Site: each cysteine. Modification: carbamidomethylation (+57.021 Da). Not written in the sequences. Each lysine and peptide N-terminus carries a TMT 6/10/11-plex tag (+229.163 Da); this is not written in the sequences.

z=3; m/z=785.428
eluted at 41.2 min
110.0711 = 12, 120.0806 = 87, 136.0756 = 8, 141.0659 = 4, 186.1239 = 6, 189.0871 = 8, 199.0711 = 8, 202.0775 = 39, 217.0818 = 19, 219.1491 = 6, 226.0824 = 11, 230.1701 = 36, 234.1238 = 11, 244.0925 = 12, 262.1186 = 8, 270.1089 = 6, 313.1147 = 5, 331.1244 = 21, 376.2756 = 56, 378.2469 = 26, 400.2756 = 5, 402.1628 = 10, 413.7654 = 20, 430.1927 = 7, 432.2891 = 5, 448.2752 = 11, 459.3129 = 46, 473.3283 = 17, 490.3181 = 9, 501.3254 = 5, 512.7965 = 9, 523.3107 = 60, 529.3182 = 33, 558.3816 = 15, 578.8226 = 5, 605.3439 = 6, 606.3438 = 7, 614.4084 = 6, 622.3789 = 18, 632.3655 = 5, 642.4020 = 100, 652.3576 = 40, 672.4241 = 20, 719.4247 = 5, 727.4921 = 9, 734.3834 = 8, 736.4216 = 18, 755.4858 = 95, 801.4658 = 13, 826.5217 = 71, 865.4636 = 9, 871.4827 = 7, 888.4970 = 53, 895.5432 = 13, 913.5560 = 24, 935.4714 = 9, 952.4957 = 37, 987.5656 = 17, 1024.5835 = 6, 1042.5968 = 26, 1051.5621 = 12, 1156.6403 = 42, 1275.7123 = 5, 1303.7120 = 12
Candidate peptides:
* GLELIASENFVSENVM(ox)K, almost certain, 99%
Modified residues: oxidation on M16 | Intensity explained: 80% | Bond coverage: 15 of 16 | Protein match: Serine hydroxymethyltransferase (glyA, A0AAD0YTT6) | Residues: 18-34
Ion assignments:
110.0711 = 12 = ?, 120.0806 = 87 = Imm-F, 136.0756 = 8 = ?, 141.0659 = 4 = ?, 186.1239 = 6 = ?, 189.0871 = 8 = SE-CO internal, 199.0711 = 8 = SE-H2O internal, 202.0775 = 39 = ?, 217.0818 = 19 = SE internal, 219.1491 = 6 = ?, 226.0824 = 11 = EN-H2O internal, 230.1701 = 36 = whole tag, 234.1238 = 11 = NF-CO internal, 244.0925 = 12 = EN internal, 262.1186 = 8 = NF internal, 270.1089 = 6 = ?, 313.1147 = 5 = SEN-H2O internal, 331.1244 = 21 = SEN internal, 376.2756 = 56 = y1, 378.2469 = 26 = ?, 400.2756 = 5 = b2, 402.1628 = 10 = ASEN internal, 413.7654 = 20 = ?, 430.1927 = 7 = VSEN internal, 432.2891 = 5 = ?, 448.2752 = 11 = ?, 459.3129 = 46 = y2-CH4SO, 473.3283 = 17 = ?, 490.3181 = 9 = ?, 501.3254 = 5 = a3, 512.7965 = 9 = ?, 523.3107 = 60 = y2, 529.3182 = 33 = b3, 558.3816 = 15 = y3-CH4SO, 578.8226 = 5 = ?, 605.3439 = 6 = ?, 606.3438 = 7 = ?, 614.4084 = 6 = a4, 622.3789 = 18 = y3, 632.3655 = 5 = ?, 642.4020 = 100 = b4, 652.3576 = 40 = ?, 672.4241 = 20 = y4-CH4SO, 719.4247 = 5 = ?, 727.4921 = 9 = a5, 734.3834 = 8 = ?, 736.4216 = 18 = y4, 755.4858 = 95 = b5, 801.4658 = 13 = y5-CH4SO, 826.5217 = 71 = b6, 865.4636 = 9 = y5, 871.4827 = 7 = ?, 888.4970 = 53 = y6-CH4SO, 895.5432 = 13 = b7-H2O, 913.5560 = 24 = b7, 935.4714 = 9 = y6-NH3, 952.4957 = 37 = y6, 987.5656 = 17 = y7-CH4SO, 1024.5835 = 6 = b8-H2O, 1042.5968 = 26 = b8, 1051.5621 = 12 = y7, 1156.6403 = 42 = b9, 1275.7123 = 5 = a10, 1303.7120 = 12 = b10

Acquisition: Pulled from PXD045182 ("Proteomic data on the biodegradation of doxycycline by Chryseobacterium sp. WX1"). Sample origin: Chryseobacterium sp. P567. For digestion, trypsin was used. Acquisition: HCD on Orbitrap Exploris 480.